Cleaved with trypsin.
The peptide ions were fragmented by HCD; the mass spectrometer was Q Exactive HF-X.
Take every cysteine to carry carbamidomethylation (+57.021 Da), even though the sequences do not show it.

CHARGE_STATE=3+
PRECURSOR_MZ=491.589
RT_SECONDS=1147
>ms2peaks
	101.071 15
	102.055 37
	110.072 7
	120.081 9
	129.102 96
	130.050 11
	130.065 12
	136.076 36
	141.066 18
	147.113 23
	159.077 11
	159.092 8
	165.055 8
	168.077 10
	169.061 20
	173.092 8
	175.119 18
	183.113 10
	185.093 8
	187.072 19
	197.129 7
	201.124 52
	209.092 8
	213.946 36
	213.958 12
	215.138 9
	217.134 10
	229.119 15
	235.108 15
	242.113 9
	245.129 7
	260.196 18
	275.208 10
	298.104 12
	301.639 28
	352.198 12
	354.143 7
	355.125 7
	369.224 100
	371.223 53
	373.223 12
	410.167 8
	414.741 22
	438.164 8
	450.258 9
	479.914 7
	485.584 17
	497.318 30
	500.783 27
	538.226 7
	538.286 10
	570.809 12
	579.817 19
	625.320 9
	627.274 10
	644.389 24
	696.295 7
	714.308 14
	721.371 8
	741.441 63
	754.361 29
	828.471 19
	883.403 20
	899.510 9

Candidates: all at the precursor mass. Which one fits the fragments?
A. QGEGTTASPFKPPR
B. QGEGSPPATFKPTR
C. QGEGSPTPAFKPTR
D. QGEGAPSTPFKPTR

Candidate A. Matched b and y fragment ions: 12 for A, 3 for B, 3 for C and 4 for D.

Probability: 0.99
Peak annotations: 369.22 y_3+; 741.44 y_6+; 371.22 y_6++; 102.06 imm E; 497.32 y_4+; 500.78 y_9++; 644.39 y_5+; 414.74 y_7++; 169.06 b_2-NH3+; 828.47 y_7+; 579.82 y_11++; 187.07 internal-GE; 141.07 internal-GT-H2O; 175.12 y_1+; 485.58 parent-H2O+++; 101.07 a_1+; 714.31 b_8-H2O+; 570.81 y_11-H2O++; 298.10 b_3-NH3+; 352.20 y_3-NH3+; 373.22 internal-PFK; 159.08 internal-GT; 627.27 b_7-H2O+; 168.08 b_2-H2O+; 217.13 internal-PF-CO; 450.26 y_8++; 120.08 imm F; 899.51 y_8+; 185.09 internal-SP; 173.09 internal-TA; 354.14 b_4-H2O+; 245.13 internal-PF; 355.13 b_4-NH3+